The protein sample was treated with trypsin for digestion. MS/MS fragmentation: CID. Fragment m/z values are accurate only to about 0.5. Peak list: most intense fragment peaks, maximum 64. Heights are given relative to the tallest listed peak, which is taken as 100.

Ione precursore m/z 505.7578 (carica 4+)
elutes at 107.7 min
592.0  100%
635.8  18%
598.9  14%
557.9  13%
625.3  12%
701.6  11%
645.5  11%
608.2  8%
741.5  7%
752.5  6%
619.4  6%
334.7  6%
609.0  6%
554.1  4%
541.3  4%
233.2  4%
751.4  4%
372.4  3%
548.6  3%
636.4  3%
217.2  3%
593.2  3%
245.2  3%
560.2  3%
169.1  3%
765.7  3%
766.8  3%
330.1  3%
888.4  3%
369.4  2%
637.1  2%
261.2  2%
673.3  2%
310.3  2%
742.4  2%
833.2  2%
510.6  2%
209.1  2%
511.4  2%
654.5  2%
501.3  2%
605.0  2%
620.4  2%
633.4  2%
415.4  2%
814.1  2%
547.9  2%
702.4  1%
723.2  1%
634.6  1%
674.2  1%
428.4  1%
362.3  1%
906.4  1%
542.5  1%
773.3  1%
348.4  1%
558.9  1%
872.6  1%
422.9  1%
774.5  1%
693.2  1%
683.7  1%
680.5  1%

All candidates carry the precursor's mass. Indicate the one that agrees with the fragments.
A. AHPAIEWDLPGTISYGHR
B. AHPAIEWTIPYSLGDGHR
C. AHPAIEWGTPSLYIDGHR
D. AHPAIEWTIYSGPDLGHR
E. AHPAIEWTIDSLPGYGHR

B. Compare the matched b and y ions: 14 for A, 21 for B, 12 for C, 19 for D and 16 for E.

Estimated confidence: near certain, 99%
Marked peaks:
mz,ion
310.3,b6++
369.4,y3
541.3,y5
542.5,y5 isotope
557.9,y10++
598.9,y16-H2O+++
608.2,y11++
619.4,b6
620.4,b6 isotope
636.4,y6-H2O
701.6,y12++
741.5,y7
742.4,y7 isotope
888.4,b8-H2O